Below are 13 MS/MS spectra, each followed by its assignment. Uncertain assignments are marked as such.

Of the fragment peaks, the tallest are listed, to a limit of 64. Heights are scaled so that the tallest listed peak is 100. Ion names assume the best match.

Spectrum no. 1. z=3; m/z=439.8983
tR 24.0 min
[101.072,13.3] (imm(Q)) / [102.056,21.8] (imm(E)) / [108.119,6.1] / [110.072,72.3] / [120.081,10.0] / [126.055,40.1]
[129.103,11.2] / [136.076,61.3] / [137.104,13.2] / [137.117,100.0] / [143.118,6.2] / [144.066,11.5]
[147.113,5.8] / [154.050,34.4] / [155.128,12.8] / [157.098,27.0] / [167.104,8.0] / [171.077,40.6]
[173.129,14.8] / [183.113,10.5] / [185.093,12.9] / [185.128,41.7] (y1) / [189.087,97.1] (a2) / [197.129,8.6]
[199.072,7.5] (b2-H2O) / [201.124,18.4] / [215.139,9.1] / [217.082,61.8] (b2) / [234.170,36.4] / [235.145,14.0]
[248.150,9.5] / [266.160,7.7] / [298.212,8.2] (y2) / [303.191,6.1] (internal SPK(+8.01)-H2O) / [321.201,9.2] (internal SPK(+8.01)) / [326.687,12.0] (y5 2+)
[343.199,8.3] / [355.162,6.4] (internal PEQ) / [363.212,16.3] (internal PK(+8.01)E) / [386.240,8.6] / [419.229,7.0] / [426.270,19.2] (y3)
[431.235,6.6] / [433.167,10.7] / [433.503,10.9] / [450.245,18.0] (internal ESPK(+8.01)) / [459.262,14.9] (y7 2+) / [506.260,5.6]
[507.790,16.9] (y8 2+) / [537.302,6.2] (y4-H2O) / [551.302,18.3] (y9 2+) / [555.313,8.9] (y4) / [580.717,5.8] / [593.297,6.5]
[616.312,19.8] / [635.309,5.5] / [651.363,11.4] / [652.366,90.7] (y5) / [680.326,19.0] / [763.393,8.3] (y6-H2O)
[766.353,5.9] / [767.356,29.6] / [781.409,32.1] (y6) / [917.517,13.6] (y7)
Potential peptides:
1) SESPK(+8.01)EPEQLR(+10.01): high
Share of listed intensity explained: 42% | Neutral mass: 1316.673 Da

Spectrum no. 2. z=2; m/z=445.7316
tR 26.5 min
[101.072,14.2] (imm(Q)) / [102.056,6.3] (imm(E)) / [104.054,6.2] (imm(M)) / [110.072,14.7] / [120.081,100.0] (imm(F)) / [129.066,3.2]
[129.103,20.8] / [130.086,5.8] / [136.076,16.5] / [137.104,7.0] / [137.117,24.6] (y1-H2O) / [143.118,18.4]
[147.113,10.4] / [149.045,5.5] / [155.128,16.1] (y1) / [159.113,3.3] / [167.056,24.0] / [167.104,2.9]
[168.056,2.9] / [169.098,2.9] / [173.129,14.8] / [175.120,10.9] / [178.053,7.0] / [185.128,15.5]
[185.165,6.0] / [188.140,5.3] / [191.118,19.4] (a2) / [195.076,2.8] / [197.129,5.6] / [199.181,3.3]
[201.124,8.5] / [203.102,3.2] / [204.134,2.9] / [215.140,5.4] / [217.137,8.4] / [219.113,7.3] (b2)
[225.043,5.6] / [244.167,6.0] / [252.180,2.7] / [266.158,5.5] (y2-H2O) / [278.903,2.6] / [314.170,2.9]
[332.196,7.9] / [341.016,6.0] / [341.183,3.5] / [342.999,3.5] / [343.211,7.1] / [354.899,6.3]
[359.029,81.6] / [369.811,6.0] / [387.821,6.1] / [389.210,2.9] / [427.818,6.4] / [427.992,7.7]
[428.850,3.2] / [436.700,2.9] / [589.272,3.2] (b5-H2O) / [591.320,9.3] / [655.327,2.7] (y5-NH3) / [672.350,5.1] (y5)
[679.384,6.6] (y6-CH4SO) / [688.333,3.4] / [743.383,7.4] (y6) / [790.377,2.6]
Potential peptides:
1) FAQM(+15.99)LEK(+8.01): very low
Neutral mass: 889.449 Da

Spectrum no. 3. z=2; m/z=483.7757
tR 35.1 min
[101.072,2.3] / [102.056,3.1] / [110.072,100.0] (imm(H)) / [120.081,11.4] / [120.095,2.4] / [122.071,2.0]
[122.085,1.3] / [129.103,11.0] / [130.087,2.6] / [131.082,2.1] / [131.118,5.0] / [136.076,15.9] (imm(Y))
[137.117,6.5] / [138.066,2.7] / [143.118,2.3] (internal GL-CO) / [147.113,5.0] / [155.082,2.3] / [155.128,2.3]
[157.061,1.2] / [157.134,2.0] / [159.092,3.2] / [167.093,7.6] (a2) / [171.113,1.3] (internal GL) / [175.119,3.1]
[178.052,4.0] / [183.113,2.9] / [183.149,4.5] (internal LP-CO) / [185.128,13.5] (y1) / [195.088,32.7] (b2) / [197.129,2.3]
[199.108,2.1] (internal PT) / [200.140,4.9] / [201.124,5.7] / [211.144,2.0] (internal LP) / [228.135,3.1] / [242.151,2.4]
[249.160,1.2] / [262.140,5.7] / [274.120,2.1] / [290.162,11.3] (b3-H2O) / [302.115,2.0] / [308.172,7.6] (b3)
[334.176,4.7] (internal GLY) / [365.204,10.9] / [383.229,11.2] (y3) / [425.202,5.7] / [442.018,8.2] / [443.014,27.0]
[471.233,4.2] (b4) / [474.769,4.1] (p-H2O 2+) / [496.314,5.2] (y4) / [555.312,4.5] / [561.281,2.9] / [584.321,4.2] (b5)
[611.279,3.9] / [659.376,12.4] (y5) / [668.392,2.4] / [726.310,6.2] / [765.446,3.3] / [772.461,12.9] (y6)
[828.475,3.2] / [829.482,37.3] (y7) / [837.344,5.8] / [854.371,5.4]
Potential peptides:
1) HGLYLPTR(+10.01): high
Share of listed intensity explained: 60% | From protein: Fatty acid synthase (FASN, P49327) | Neutral mass: 965.537 Da

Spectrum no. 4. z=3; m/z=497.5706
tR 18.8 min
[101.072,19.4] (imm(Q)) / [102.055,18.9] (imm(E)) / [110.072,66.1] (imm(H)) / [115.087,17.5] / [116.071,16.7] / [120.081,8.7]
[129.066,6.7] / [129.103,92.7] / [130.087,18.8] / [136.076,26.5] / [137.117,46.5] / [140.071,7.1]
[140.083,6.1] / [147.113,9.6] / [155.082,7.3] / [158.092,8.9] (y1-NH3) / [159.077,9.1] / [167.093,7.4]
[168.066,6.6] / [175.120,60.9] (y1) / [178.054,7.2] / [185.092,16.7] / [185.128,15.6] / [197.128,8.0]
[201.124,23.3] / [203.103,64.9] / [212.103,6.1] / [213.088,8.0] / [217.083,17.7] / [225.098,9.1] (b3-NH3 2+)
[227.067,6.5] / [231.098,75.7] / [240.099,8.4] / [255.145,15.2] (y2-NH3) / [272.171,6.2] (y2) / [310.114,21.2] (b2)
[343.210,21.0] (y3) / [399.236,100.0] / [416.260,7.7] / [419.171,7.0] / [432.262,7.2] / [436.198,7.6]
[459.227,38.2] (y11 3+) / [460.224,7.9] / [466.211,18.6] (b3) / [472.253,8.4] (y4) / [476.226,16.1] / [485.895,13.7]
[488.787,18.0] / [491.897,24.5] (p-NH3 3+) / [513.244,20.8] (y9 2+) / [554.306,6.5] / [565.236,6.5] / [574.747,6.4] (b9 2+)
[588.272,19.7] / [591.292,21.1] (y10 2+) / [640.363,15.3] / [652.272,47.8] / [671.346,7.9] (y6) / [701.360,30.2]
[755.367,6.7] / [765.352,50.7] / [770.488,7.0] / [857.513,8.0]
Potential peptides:
1) DH(+57.02)RPPC(+57.02)AQEAPR: low
2) D(+57.02)HRPPC(+57.02)AQEAPR: very low
3) (+57.02)-DHRPPC(+57.02)AQEAPR: very low
Neutral mass: 1489.690 Da

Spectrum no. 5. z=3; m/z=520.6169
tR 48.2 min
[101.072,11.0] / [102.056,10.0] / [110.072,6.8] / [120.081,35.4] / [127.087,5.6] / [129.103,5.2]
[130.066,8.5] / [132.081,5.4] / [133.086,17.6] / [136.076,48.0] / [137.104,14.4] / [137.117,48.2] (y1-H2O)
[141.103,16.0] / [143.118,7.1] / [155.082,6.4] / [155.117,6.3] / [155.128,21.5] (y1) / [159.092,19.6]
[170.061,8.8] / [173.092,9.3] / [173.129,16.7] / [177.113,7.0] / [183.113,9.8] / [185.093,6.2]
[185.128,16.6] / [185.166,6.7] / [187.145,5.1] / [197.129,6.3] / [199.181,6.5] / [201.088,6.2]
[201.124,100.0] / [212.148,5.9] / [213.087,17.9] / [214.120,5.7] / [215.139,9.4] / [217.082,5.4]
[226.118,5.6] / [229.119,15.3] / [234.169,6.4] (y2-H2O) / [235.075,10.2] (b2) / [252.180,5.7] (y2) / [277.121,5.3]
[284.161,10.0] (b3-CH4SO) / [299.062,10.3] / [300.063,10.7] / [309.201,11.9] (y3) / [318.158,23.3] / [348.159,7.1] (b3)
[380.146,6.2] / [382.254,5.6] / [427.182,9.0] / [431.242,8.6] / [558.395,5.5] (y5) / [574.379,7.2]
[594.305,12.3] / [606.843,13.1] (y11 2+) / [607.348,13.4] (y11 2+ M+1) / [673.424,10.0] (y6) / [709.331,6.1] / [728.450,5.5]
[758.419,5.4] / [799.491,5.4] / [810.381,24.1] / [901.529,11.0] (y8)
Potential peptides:
1) M(+15.99)SLPDVDLDLK(+8.01)GPK(+8.01): fairly high
Share of listed intensity explained: 21% | From protein: Neuroblast differentiation-associated protein AHNAK (AHNAK, Q09666) | Neutral mass: 1558.829 Da

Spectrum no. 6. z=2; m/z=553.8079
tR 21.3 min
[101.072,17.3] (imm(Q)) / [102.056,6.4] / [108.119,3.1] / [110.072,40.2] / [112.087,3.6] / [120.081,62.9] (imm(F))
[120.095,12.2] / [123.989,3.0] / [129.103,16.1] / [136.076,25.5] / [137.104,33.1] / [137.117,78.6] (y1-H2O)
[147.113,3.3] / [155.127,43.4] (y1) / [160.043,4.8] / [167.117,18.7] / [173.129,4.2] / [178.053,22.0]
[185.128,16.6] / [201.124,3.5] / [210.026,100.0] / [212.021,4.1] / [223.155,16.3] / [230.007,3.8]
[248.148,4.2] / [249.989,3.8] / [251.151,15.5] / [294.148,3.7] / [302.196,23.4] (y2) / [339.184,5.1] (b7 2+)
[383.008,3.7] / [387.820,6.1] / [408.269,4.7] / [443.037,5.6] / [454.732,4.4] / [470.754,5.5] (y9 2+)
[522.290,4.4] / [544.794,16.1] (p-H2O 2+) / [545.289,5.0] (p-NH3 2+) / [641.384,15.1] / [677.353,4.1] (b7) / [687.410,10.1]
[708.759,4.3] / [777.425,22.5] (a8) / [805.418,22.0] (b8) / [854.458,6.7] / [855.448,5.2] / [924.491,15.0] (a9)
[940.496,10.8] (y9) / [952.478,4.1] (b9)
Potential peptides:
1) R(+10.01)PPTAGSQFK(+8.01): low
Neutral mass: 1105.601 Da

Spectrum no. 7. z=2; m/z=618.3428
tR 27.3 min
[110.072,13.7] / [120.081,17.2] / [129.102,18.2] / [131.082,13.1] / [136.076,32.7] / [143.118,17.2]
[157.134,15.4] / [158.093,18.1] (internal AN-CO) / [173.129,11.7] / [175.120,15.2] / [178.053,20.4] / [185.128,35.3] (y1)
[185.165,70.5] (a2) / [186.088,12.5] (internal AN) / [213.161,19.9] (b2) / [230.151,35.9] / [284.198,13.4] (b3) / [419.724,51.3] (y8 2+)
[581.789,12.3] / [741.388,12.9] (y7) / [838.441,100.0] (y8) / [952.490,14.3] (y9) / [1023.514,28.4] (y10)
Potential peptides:
1) VLANPGNSQVAR(+10.01): fairly high
Share of listed intensity explained: 63% | From protein: Importin subunit beta-1 (KPNB1, Q14974) | Neutral mass: 1234.671 Da

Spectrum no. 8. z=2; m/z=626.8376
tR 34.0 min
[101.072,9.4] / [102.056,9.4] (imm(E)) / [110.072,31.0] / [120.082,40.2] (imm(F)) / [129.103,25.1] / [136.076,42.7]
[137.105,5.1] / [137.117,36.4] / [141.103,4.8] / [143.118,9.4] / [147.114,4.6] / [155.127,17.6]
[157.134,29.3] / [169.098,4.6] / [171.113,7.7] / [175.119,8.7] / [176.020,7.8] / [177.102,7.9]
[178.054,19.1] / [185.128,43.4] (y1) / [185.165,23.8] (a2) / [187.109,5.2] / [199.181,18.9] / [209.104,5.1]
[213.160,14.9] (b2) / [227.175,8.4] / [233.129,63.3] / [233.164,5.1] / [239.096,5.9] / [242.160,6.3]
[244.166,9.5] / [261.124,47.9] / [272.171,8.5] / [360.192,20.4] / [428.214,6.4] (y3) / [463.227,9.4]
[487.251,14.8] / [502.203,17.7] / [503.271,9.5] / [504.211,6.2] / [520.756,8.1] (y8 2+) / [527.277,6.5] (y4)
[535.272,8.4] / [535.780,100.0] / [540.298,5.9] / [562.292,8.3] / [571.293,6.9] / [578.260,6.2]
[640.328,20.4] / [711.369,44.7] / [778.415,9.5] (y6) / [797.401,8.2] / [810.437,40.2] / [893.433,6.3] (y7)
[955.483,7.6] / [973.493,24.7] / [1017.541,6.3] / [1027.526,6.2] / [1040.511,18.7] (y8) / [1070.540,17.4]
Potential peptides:
1) VLFDK(+8.01)DVNER(+10.01): medium
Neutral mass: 1251.661 Da

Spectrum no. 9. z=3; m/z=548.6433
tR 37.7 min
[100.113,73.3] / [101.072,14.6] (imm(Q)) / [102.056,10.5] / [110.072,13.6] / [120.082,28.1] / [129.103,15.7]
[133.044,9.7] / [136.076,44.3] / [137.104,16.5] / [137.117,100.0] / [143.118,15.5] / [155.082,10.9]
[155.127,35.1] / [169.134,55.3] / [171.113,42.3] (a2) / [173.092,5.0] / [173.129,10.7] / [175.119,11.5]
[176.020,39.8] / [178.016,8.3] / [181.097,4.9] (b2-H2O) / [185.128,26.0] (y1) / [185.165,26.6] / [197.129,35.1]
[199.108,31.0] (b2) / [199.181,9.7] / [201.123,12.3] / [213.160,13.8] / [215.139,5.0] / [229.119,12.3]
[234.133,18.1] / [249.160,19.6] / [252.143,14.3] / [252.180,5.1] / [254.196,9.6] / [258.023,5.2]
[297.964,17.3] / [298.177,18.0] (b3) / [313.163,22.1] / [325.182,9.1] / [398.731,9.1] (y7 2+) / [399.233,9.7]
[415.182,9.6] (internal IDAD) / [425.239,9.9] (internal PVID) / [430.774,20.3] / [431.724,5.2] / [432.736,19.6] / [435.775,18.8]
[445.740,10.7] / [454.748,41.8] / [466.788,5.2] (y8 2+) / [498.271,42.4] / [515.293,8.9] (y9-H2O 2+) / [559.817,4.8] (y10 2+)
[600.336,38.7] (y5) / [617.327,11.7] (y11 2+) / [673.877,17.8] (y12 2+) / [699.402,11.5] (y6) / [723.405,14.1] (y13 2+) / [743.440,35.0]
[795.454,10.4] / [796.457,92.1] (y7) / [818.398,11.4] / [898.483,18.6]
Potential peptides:
1) TPVIDADK(+8.01)PVSSQLR(+10.01): high
Share of listed intensity explained: 27% | From protein: Cytoplasmic dynein 1 heavy chain 1 (DYNC1H1, Q14204) | Neutral mass: 1642.908 Da

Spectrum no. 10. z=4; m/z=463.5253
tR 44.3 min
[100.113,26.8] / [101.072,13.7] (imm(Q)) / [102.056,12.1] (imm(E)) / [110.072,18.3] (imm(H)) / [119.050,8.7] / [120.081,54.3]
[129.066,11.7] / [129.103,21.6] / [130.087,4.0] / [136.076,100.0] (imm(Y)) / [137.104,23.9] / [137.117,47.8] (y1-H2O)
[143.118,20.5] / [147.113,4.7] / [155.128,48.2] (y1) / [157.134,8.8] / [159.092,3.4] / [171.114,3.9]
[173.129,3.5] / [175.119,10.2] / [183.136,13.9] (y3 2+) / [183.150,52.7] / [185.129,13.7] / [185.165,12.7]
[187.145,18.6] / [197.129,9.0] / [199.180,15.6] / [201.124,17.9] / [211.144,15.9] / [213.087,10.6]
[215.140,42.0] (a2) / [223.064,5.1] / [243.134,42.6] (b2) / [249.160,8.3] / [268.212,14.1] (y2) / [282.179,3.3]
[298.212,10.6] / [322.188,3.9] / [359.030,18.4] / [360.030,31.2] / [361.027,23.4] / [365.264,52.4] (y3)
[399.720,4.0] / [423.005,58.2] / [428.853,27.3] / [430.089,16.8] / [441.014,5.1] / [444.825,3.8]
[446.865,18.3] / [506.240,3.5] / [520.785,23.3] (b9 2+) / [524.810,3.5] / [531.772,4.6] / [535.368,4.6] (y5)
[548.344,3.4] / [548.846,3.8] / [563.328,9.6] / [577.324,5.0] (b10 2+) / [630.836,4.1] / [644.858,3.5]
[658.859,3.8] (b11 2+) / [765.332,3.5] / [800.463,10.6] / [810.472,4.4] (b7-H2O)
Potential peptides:
1) IEIAQK(+8.01)HPDIYAVPIK(+8.01): medium
Neutral mass: 1850.072 Da

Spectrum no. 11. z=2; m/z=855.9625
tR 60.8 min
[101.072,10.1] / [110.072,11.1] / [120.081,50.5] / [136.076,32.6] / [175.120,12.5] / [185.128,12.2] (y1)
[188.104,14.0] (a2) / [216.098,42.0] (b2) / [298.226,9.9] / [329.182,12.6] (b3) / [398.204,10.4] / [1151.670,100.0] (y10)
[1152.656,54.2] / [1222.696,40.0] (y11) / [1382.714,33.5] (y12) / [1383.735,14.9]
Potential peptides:
1) NTLC(+57.02)APEVISLINTR(+10.01): fairly high
Share of listed intensity explained: 55% | From protein: FAS-associated factor 2 (FAF2, Q96CS3) | Neutral mass: 1709.910 Da

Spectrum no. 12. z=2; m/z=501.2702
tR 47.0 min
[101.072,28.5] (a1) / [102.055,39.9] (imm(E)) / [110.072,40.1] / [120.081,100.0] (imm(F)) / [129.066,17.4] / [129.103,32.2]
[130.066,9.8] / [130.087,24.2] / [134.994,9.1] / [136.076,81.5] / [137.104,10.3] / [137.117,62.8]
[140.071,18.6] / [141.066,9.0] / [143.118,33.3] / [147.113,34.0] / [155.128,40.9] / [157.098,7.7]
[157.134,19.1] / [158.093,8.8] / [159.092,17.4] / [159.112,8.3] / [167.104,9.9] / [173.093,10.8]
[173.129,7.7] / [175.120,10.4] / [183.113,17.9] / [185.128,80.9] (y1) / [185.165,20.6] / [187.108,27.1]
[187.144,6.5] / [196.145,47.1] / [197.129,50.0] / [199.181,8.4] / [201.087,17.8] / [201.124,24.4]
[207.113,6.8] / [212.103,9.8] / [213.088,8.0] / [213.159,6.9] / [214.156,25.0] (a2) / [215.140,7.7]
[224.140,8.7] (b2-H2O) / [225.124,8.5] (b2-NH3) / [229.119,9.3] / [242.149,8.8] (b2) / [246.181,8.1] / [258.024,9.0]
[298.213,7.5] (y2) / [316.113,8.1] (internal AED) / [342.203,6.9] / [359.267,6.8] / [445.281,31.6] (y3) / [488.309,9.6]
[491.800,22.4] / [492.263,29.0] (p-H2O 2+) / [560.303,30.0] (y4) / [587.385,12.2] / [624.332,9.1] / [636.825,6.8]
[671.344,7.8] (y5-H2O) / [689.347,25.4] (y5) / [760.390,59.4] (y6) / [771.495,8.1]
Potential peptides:
1) QLAEDFLR(+10.01): high
Share of listed intensity explained: 36% | From protein: Probable ATP-dependent RNA helicase DDX17 (DDX17, Q92841) | Neutral mass: 1000.526 Da

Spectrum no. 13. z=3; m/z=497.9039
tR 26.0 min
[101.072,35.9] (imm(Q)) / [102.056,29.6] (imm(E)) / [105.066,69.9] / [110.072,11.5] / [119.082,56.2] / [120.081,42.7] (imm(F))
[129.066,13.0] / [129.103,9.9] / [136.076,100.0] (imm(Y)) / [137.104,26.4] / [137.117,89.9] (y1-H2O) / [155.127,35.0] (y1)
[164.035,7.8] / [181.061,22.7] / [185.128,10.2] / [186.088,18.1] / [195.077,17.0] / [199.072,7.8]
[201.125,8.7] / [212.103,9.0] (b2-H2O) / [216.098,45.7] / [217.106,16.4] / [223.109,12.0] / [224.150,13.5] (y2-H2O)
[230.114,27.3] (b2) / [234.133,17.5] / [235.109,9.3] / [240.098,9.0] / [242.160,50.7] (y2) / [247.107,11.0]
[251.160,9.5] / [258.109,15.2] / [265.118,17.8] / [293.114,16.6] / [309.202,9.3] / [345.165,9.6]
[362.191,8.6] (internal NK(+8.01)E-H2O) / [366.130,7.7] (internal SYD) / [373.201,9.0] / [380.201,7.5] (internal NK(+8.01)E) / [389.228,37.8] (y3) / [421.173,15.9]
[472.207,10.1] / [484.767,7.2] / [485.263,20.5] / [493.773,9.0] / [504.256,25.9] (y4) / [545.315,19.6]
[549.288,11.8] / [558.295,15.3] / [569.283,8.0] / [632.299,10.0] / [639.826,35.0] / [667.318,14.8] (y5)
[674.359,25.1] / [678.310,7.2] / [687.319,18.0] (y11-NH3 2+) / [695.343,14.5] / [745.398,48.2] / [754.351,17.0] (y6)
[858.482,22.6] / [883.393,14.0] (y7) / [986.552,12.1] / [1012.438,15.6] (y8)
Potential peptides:
1) TQNK(+8.01)EESYDFSK(+8.01): high
Share of listed intensity explained: 44% | From protein: Tight junction protein 2 (TJP2, Q9UDY2) | Neutral mass: 1490.690 Da

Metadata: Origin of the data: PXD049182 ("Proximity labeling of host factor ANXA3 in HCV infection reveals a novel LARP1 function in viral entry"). The sample: organism: Homo sapiens; hepatitis C virus; strain: Huh7.5; material: cell lysate streptavidin pull-down; extract: biotinylated proteins, streptavidin enrichment, in-gel trypsin digest. Enzyme used for proteolysis: trypsin. Fragmentation: HCD; instrument: Q Exactive.